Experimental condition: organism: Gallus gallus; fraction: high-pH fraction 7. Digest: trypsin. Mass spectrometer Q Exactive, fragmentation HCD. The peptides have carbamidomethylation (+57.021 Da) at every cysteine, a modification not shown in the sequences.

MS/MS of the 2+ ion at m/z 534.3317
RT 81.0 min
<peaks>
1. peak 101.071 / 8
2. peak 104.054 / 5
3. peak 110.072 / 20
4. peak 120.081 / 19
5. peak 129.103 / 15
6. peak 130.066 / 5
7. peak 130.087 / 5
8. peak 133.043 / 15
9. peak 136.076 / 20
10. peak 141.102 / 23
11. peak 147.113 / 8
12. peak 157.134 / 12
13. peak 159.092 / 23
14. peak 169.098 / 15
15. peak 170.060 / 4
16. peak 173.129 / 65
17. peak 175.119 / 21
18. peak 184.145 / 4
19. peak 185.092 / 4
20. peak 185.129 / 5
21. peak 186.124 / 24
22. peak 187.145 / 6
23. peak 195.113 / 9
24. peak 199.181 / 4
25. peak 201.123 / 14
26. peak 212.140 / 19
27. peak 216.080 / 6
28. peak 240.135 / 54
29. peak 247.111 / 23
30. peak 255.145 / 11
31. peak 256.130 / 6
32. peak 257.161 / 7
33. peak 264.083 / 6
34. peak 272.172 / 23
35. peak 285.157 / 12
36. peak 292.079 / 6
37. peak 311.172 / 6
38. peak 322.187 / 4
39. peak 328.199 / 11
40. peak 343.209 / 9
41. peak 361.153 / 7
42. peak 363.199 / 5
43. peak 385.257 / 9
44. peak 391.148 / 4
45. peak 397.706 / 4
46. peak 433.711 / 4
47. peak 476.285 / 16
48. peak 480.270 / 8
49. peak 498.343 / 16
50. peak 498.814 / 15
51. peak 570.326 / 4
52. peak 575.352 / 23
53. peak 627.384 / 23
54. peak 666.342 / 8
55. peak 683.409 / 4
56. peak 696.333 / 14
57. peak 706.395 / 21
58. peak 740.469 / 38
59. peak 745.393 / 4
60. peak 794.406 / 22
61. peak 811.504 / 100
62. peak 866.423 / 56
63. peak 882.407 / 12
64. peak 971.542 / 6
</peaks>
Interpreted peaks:
175.119: y1
272.172: y2
385.257: y3
498.343: y4
627.384: y5
740.469: y6
811.504: y7
257.161: b2
328.199: b3
570.326: b5
683.409: b6
255.145: y2-NH3
240.135: b2-NH3
311.172: b3-NH3
212.140: b4-H2O^2
101.071: a1
Proposed sequence: QKALELLPR (0.99)
Modifications: none
Elemental formula: C48H86N14O13
Calculated monoisotopic mass: 1066.6499 Da
Precursor error: -1.0 ppm
Matched intensity: 36%
Bonds covered: 7 of 8
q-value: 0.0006
Measured neutral mass: 1066.649 Da
Residues the ladder does not order: Q1-K2